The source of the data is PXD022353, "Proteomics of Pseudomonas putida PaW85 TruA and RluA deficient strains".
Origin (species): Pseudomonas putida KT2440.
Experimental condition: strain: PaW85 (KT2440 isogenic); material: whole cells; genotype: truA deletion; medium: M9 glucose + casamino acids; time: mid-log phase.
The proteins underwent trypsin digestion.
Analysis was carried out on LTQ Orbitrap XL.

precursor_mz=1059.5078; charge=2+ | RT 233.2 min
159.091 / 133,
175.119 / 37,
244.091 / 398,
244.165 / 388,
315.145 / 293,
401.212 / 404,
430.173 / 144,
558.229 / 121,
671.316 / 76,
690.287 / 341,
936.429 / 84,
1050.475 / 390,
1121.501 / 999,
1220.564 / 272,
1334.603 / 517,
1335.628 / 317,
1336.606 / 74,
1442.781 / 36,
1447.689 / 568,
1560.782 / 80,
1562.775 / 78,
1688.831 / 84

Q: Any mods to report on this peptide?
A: Yes. Modification entry: carbamidomethylation on C13.

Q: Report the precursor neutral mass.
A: 2117.001 Da; that is (m/z − 1.00728) times 2.

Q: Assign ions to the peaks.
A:
- 175.119: y1 +R
- 401.212: y3 +PE
- 690.287: y5 +C[Carbamidomethyl]E
- 936.429: y7 +FV
- 1050.475: y8 +N
- 1121.501: y9 +A
- 1220.564: y10 +V
- 1334.603: y11 +N
- 1447.689: y12 +L
- 1560.782: y13 +I
- 1688.831: y14 +Q
- 244.091: b2 +DQ
- 430.173: b3 +W
- 558.229: b4 +Q
- 671.316: b5 +I
- 315.145: internal QW
- 159.091: imm. W

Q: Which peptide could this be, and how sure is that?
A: DQWQILNVANFVC[Carbamidomethyl]EPER
Chance of being right: 0.95

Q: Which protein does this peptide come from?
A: Phosphoenolpyruvate carboxykinase (ATP) (pckA, A5VX32), residues 138 to 154.

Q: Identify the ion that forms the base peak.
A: m/z 1121.501 is due to y9, that is, the last 9 residues (ANFVCEPER), charge 1+.

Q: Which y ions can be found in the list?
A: y1, y3, y5, y7, y8, y9, y10, y11, y12, y13 and y14.

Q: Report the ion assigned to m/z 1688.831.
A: You are looking at y14 at m/z 1688.831, which corresponds to the last 14 residues (QILNVANFVCEPER), charge 1+.